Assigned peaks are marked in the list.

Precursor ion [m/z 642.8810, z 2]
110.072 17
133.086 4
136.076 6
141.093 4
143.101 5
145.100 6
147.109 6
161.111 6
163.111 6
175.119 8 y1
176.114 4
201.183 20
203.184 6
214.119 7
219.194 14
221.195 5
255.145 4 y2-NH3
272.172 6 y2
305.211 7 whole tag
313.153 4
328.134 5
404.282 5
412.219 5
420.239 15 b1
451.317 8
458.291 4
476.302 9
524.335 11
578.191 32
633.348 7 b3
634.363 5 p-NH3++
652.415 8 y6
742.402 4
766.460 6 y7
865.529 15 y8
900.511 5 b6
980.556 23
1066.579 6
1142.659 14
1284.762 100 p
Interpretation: [iTRAQ8plex]-N[Deamidated]VNPVALPR (prob. 99%)
PTMs: an iTRAQ 8-plex tag on the N-terminus and deamidation on N1
Chemical formula: C50[13C]7H97N16[15N]O16
Calculated mass: 1283.7504 Da
Matched intensity: 43%
Backbone bonds with an ion: 6 of 8
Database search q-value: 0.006
Taxon: Homo sapiens
Neutral mass: 1283.747 Da

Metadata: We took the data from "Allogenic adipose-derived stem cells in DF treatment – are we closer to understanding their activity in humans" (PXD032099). organism=Homo sapiens. Recorded for this sample: material: wound scraping; clinical group: neuropathic diabetic foot ulcer. The enzyme used for digestion was trypsin. Data were collected on Q Exactive. Processing: isotope clusters collapsed and converted to charge 1; other peaks left as measured.